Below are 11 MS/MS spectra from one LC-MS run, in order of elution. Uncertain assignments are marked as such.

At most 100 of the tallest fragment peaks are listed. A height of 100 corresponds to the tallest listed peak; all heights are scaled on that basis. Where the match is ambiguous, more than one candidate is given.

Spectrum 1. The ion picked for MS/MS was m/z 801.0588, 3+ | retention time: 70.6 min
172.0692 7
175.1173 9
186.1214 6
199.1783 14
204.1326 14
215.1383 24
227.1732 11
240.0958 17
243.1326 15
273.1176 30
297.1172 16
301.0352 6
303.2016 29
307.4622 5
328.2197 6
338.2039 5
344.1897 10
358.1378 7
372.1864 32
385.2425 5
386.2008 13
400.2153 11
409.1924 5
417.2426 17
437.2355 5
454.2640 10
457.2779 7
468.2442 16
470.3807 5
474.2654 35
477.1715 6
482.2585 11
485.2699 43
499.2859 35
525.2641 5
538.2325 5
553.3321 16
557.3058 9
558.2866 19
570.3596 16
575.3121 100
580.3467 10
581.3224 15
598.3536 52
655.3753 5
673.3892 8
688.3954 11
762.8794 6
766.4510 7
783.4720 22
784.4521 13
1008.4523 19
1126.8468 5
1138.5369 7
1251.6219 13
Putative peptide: ELIENGGYSSVLNDSLQYKDR selected as M+1 (highly likely)
Taxon: Nitrospira moscoviensis
Identified fragments: y1 at 175.1173, a2 at 215.1383, b2 at 243.1326, y2-NH3 at 273.1176, a3 at 328.2197, b3-H2O at 338.2039, y13(2+) at 762.8794, y9 at 1138.5369, y10 at 1251.6219

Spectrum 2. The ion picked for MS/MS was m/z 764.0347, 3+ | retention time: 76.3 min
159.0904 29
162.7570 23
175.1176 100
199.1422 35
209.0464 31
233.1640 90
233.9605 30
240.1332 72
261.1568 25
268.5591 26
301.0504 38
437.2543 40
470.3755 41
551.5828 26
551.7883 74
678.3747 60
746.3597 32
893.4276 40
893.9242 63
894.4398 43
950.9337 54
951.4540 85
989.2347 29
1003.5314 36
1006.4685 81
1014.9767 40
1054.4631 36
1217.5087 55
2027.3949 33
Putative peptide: LFQDEYYIDRDMVQQAVR selected as M+1 (highly likely)
Taxon: Nitrospira moscoviensis
Identified fragments: y1 at 175.1176, a2 at 233.1640, b2 at 261.1568, y9(2+) at 551.7883, y14(2+) at 893.4276, y14(2+)+i at 893.9242, y15(2+) at 950.9337, y16-NH3(2+) at 1006.4685, y16(2+) at 1014.9767, b8-H2O at 1054.4631

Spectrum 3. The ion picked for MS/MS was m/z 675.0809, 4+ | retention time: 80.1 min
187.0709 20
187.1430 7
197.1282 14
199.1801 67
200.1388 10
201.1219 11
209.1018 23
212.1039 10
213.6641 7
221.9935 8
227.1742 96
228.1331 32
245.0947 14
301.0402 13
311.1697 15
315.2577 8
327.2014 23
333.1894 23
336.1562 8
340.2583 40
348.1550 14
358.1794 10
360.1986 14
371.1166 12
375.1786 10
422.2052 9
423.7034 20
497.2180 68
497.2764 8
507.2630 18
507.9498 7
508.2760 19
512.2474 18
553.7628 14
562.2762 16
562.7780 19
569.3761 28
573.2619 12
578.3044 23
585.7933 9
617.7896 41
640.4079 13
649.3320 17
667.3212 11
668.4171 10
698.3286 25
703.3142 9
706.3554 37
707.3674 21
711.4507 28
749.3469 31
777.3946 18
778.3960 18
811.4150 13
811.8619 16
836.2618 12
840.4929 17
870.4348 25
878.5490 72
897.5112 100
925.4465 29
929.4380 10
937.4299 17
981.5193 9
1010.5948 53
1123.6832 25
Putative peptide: AHFAHGQPM(ox)LQVEGGPVNIWFW(diox)K (more likely than not); else AHFAHGQPM(ox)LQVEGGPVNIW(diox)FWK (less likely)
The doubt is over which residue is modified.
Taxon: Nitrospira moscoviensis
Identified fragments, taking the likeliest candidate: b2 at 209.1018, int GGP at 212.1039, int PVN at 311.1697, int VNI at 327.2014, y2-NH3 at 348.1550, int PM(ox)L at 358.1794, b7(2+) at 375.1786, b8(2+) at 423.7034, b9(2+) at 497.2180, y3 at 512.2474, b10(2+) at 553.7628, b11(2+) at 617.7896, b12(2+) at 667.3212, y4 at 698.3286, b7 at 749.3469, b21(3+) at 778.3960, y5 at 811.4150, y6 at 925.4465, b9-CH4SO at 929.4380

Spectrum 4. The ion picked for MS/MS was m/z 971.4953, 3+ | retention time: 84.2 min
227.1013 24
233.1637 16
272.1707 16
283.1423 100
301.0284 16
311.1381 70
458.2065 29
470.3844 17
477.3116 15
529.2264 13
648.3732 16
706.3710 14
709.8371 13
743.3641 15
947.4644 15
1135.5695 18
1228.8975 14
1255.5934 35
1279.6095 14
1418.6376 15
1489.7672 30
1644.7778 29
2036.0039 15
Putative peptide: FYFLAGPYVLNHPTTIEEIKSETNK selected as M+1 (about even)
Identified fragments: a2 at 283.1423, b2 at 311.1381, b3 at 458.2065, y6 at 706.3710, y13 at 1489.7672

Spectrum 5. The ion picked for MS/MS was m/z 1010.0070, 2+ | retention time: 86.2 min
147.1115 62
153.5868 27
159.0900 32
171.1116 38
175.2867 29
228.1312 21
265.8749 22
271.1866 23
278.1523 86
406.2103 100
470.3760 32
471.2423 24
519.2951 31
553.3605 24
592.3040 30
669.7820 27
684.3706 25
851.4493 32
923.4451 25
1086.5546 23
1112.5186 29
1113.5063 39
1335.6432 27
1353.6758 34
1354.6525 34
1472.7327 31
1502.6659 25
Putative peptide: WMPLRPESDGALFLGAMK (highly likely)
Taxon: Nitrospira moscoviensis
Identified fragments: y1 at 147.1115, imm W at 159.0900, int LG at 171.1116, y2 at 278.1523, y4 at 406.2103, y5 at 519.2951, b5 at 684.3706, y16(2+) at 851.4493, b9 at 1112.5186, y13 at 1335.6432, b12 at 1353.6758

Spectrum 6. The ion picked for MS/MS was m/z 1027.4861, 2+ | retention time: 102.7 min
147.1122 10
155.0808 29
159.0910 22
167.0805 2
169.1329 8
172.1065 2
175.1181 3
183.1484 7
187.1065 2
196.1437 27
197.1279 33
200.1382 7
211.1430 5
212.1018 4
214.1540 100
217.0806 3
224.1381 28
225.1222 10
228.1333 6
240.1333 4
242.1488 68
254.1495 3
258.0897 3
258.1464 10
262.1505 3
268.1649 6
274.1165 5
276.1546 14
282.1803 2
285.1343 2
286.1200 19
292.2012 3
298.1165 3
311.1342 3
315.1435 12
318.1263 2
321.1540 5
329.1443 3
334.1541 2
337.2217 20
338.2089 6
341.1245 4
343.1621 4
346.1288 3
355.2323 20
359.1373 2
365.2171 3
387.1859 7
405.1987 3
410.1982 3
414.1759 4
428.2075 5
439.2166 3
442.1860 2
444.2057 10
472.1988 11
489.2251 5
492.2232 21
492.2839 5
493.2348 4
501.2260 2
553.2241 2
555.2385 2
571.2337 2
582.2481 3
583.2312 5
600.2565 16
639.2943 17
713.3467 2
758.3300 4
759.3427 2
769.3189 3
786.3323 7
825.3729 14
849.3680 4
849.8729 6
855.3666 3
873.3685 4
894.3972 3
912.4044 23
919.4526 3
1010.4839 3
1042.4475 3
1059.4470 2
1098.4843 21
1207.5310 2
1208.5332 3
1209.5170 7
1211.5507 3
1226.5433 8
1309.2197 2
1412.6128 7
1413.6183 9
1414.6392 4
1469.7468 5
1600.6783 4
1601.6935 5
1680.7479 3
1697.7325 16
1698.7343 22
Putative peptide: QILPGMWQWSWFSEEK selected as M+2 (almost certain)
Taxon: Nitrospira moscoviensis
Identified fragments: y1 at 147.1122, int PG at 155.0808, imm W at 159.0910, int LP-CO at 183.1484, int LP at 211.1430, a2 at 214.1540, int SE at 217.0806, b2-H2O at 224.1381, b2-NH3 at 225.1222, b2 at 242.1488, y2-H2O at 258.1464, int LPG at 268.1649, int WS at 274.1165, y2 at 276.1546, int PGM at 286.1200, int WQ at 315.1435, int MW at 318.1263, int WF at 334.1541, b3-H2O at 337.2217, b3-NH3 at 338.2089, b3 at 355.2323, y3-H2O at 387.1859, y3 at 405.1987, int PGMW at 472.1988, y4 at 492.2232, b5-NH3 at 492.2839, int PGMWQ at 600.2565, y5 at 639.2943, int PGMWQW at 786.3323, y6 at 825.3729, y13(2+) at 849.3680, y13(2+)+i at 849.8729, y7-H2O at 894.3972, y7 at 912.4044, y8 at 1098.4843, y9-H2O at 1208.5332, y9-NH3 at 1209.5170, y9 at 1226.5433, y10 at 1412.6128, y10+i at 1413.6183, y12 at 1600.6783, y12+i at 1601.6935, y13 at 1697.7325, y13+i at 1698.7343

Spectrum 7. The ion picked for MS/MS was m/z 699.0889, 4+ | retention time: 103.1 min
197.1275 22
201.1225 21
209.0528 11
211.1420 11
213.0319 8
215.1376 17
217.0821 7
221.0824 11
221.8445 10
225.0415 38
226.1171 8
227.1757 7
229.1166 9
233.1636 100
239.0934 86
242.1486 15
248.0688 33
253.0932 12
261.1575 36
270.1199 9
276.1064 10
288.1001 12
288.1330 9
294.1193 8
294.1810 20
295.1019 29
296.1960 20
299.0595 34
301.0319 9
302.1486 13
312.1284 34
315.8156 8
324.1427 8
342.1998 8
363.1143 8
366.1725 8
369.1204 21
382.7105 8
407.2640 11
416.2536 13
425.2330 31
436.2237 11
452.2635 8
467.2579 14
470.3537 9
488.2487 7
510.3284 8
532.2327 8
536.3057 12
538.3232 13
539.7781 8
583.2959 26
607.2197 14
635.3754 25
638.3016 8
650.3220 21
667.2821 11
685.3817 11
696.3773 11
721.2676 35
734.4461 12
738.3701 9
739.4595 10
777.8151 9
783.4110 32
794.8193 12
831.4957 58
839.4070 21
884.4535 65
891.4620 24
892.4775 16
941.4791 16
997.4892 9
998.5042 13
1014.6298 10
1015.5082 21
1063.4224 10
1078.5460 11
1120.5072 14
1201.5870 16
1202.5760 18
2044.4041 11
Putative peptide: FLSC(cam)MGAMHWDHIDFLPVVELFK selected as M+1 (highly likely)
Taxon: Nitrospira moscoviensis
Identified fragments: a2 at 233.1636, b2 at 261.1575, y2 at 294.1810, y3 at 407.2640, y7(2+) at 416.2536, y4 at 536.3057, y5 at 635.3754, y6 at 734.4461, y7 at 831.4957

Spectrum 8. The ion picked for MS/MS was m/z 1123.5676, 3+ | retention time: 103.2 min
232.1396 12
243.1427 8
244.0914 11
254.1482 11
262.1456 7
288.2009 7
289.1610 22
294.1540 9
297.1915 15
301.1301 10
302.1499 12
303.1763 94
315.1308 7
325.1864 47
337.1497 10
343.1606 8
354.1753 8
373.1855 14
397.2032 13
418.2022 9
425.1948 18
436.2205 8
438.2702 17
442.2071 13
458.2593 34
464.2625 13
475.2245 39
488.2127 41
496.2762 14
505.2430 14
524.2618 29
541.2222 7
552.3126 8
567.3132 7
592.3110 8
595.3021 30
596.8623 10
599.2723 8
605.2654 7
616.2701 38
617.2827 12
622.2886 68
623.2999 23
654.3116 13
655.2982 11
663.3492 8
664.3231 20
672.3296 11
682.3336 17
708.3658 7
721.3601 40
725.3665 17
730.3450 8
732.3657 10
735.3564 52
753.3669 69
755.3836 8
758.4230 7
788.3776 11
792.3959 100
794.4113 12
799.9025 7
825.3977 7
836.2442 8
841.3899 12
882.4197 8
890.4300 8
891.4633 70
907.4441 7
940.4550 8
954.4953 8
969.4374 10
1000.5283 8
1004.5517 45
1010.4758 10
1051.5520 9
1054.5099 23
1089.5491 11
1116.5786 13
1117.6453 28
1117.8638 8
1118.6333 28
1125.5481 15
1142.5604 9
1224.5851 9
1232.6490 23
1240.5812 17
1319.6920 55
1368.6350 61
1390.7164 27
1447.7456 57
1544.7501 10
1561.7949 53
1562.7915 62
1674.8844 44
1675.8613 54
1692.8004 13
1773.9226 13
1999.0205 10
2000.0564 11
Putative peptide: MVGHVASAPGFADQPQVLNGASDLLVAVFGDAGR selected as M+2 (highly likely); else MVGHVASAPGFADQPQVLN(deam)GASDLLVAVFGDAGR selected as M+1 (less likely)
The extra dalton could be deamidation or an isotope peak.
Taxon: Nitrospira moscoviensis
Identified fragments, taking the likeliest candidate: y2 at 232.1396, int DQ at 244.0914, int VGH at 294.1540, int PGF at 302.1499, y3 at 303.1763, int ADQ at 315.1308, int PQV at 325.1864, int QPQ at 354.1753, int APGF at 373.1855, a4 at 397.2032, y4 at 418.2022, b4 at 425.1948, int PQVL at 438.2702, y5 at 475.2245, int PGFAD at 488.2127, b5 at 524.2618, int PQVLN at 552.3126, b6 at 595.3021, y6-NH3 at 605.2654, int PGFADQ at 616.2701, y6 at 622.2886, b7-H2O at 664.3231, b7 at 682.3336, y7 at 721.3601, b8-H2O at 735.3564, b8 at 753.3669, b16-H2O(2+) at 788.3776, y8 at 792.3959, y9 at 891.4633, b10 at 907.4441, y10 at 1004.5517, b11 at 1054.5099, y11 at 1117.6453, b12 at 1125.5481, y12 at 1232.6490, b13 at 1240.5812, y13 at 1319.6920, b14 at 1368.6350, y14 at 1390.7164, y15 at 1447.7456, y16-NH3 at 1544.7501, y16 at 1561.7949, y16+i at 1562.7915, y17 at 1674.8844, b17 at 1692.8004, y18 at 1773.9226

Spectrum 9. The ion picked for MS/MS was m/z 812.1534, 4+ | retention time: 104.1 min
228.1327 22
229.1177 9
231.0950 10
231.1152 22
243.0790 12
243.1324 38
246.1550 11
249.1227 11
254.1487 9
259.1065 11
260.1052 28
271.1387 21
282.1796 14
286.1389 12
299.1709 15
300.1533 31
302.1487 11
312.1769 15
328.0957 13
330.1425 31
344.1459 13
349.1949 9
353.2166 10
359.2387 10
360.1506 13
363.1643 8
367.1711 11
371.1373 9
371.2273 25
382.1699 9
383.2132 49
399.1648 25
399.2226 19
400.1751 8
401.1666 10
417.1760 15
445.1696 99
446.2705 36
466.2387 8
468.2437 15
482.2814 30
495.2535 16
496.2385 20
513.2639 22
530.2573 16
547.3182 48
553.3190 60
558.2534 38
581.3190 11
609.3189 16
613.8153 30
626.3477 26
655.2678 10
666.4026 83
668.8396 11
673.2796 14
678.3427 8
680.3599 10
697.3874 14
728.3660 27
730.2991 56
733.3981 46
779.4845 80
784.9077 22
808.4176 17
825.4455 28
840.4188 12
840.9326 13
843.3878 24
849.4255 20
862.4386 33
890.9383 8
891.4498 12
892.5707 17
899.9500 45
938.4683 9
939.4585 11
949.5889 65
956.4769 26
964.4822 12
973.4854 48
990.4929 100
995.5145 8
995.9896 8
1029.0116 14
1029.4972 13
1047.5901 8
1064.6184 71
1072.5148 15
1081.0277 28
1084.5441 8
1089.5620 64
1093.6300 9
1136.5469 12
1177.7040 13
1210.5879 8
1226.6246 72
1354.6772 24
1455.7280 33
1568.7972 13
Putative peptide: LEGVNLAQMQSQFTELTQHVQEWTSLAR selected as M+1 (almost certain)
Taxon: Nitrospira moscoviensis
Identified fragments: int NL at 228.1327, int TE at 231.0950, b2 at 243.1324, y2 at 246.1550, int FT at 249.1227, int QM at 260.1052, int GVN at 271.1387, int EGV at 286.1389, int NLA at 299.1709, b3 at 300.1533, y3 at 359.2387, int SQF at 363.1643, int TQH at 367.1711, a4 at 371.2273, int EWT-H2O at 399.1648, b4 at 399.2226, int EWT at 417.1760, y4 at 446.2705, int TQHV at 466.2387, b5-H2O at 495.2535, b5-NH3 at 496.2385, b5 at 513.2639, y5 at 547.3182, b6-NH3 at 609.3189, y10(2+) at 613.8153, b6 at 626.3477, y11-H2O(2+) at 668.8396, b7-NH3 at 680.3599, b7 at 697.3874, y12(2+) at 728.3660, y6 at 733.3981, y13(2+) at 784.9077, b8-NH3 at 808.4176, b8 at 825.4455, y14-H2O(2+) at 840.4188, y14(2+) at 849.4255, y7 at 862.4386, y15-H2O(2+) at 890.9383, y15-NH3(2+) at 891.4498, y15(2+) at 899.9500, b9-H2O at 938.4683, b9-NH3 at 939.4585, b9 at 956.4769, y16-H2O(2+) at 964.4822, y16(2+) at 973.4854, y8 at 990.4929, y17-NH3(2+) at 1029.0116, y18-NH3(2+) at 1072.5148, y18(2+) at 1081.0277, b10 at 1084.5441, y9 at 1089.5620, y19-NH3(2+) at 1136.5469, y20(2+) at 1210.5879, y10 at 1226.6246, y11 at 1354.6772, y12 at 1455.7280, y13 at 1568.7972

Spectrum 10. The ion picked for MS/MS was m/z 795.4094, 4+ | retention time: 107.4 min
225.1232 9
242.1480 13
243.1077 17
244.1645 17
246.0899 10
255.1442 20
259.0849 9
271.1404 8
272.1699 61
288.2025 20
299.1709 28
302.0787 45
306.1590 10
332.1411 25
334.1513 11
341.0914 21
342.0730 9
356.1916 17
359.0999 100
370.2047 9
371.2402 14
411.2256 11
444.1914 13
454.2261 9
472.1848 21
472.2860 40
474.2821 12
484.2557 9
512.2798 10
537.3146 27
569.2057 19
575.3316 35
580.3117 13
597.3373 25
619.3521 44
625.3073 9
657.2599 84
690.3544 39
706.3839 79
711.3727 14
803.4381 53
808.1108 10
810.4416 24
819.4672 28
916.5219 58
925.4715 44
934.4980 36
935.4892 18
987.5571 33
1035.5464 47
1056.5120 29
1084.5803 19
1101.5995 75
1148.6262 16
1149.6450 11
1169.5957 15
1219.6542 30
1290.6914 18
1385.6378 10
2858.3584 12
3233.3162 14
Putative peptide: VAQANINVDMIIQNM(ox)SQAALTDLSFTVPR selected as M+2 (highly likely)
Taxon: Nitrospira moscoviensis
Identified fragments: int IQ at 242.1480, int QN at 243.1077, y2-NH3 at 255.1442, int AQA at 271.1404, y2 at 272.1699, b3 at 299.1709, int IQN at 356.1916, b4 at 370.2047, y3 at 371.2402, y4 at 472.2860, b5 at 484.2557, b6-NH3 at 580.3117, b6 at 597.3373, y5 at 619.3521, y6 at 706.3839, b7 at 711.3727, b8 at 810.4416, y7 at 819.4672, b9 at 925.4715, y8 at 934.4980, y9 at 1035.5464, b10 at 1056.5120, y10 at 1148.6262, b11 at 1169.5957, y11 at 1219.6542, y12 at 1290.6914

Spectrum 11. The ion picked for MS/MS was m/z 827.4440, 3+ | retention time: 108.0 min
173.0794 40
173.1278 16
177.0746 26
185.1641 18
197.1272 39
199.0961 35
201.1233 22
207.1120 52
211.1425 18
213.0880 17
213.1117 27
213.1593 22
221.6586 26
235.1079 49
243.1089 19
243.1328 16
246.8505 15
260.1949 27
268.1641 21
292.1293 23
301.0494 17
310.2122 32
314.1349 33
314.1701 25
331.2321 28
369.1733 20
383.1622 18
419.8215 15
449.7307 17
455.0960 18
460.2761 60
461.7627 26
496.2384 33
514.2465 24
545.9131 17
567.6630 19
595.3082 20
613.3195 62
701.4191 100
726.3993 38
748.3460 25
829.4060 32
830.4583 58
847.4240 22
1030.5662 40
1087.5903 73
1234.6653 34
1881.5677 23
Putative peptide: FSPDTSIVLLTAFGSLEGAIEAIK selected as M+1 (highly likely)
Taxon: Nitrospira moscoviensis
Identified fragments: int SI-CO at 173.1278, int IV-CO at 185.1641, int SI at 201.1233, a2 at 207.1120, int PD at 213.0880, int IV at 213.1593, b2 at 235.1079, int LE at 243.1328, y2 at 260.1949, int FGS at 292.1293, int PDT at 314.1349, int AIE at 314.1701, y3 at 331.2321, y4 at 460.2761, int PDTSI at 514.2465, int PDTSIV at 613.3195, y7 at 701.4191, b7 at 748.3460, b8-H2O at 829.4060, y8 at 830.4583, b8 at 847.4240, y10 at 1030.5662, y11 at 1087.5903, y12 at 1234.6653

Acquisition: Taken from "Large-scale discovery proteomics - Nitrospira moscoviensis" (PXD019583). The sample originates from Nitrospira moscoviensis. Cleavage enzyme: trypsin. Mass spectrometer: Q Exactive.